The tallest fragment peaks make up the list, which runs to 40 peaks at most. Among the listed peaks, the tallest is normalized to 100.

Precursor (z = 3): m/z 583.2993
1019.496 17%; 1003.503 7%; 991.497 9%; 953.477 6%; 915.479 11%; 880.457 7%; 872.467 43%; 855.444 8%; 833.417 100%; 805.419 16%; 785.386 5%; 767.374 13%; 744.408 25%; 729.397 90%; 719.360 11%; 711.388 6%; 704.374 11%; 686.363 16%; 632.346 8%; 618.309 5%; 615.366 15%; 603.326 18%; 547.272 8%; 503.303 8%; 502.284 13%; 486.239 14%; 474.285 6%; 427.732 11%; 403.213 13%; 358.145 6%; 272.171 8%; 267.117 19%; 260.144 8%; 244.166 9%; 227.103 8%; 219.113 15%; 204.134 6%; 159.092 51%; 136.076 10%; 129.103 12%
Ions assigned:
- y2 +PK, 244.17
- y4 +MK, 503.30
- y5 +E, 632.35
- y6 +P, 729.40
- y7 +W, 915.48
- b4, 474.29
- b5 +E, 603.33
- b6 +T, 704.37
- b7 +E, 833.42
- b8 +W, 1019.50
- y1-H2O, 129.10
- y6-H2O, 711.39
- b6-H2O, 686.36
- a7, 805.42
- a8, 991.50
- internal AF, 219.11
- internal PE, 227.10
- internal MK, 260.14
- internal PEM, 358.15
- internal PEMK, 486.24
- W immonium, 159.09
Ranking:
#1 RVAFETEWPEMKPK - 99%
Mods: none; Chemical formula: C80H122N20O22S; Precursor error: -0.1 ppm; Share of listed intensity explained: 65%; From protein: glutathione transferase (LOC113497263, A0A7E5VWQ0); Location: 33-46; Observed mass: 1746.876 Da

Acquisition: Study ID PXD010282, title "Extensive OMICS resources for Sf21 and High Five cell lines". The study covers Spodoptera frugiperda and Trichoplusia ni. Sample conditions: strain: High Five; material: cells; extract: tryptic peptides, high pH reversed-phase prefractionated; method: MaxQuant Andromeda peak list, HCD FTMS. Proteins were subjected to digestion with trypsin. Fragment m/z values are singly charged equivalents where a charge could be assigned, and as recorded otherwise.